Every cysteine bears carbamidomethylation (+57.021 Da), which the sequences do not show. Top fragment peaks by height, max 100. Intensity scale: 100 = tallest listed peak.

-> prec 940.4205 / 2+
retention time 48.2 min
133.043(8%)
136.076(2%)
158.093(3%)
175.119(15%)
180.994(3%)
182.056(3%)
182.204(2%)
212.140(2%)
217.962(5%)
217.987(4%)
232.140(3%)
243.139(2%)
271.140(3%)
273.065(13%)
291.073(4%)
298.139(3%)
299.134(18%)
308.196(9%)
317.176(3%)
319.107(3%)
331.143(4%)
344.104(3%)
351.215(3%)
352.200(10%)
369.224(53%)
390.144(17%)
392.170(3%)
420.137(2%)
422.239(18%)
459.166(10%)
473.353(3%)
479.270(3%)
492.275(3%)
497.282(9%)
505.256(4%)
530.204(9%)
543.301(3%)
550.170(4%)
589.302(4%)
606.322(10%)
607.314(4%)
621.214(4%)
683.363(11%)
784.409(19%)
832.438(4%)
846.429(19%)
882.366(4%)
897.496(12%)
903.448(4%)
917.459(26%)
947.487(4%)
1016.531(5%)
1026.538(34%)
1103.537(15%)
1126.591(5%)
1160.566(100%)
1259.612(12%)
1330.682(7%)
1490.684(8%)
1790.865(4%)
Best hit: (carb)-SCVCAVGWAGNGLLCGR
Confidence: 0.90
Calculated mass: 1878.8287 Da | Precursor mass error: -1.2 ppm | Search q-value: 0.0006 | Measured neutral mass: 1878.826 Da | Stretches of unproven order: S1-C2, G10-L13
Fragment annotation:
imm(C(cam)) 133.043
y1-17 158.093
y1 175.119
y2 232.140
b2-18 273.065
b2 291.073
internal VCA 331.143
b3 390.144
y3 392.170
internal CVC 420.137
y4 505.256
b4 550.170
b5 621.214
y8 846.429
y9 917.459
y10 1103.537
y11 1160.566
y12 1259.612
y13 1330.682
y14 1490.684

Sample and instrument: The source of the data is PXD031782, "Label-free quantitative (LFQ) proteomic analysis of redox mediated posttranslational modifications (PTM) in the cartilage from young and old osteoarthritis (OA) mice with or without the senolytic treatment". The sample was sourced from Mus musculus. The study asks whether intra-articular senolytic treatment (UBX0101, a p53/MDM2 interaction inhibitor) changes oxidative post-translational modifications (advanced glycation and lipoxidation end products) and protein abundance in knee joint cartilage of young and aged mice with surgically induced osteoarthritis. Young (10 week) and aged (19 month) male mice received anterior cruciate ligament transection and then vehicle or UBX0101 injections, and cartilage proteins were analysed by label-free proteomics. Sample details: strain: C57BL/6; material: knee joint cartilage; health: osteoarthritis (anterior cruciate ligament transection). Digested with trypsin. The measurements were made on Q Exactive HF.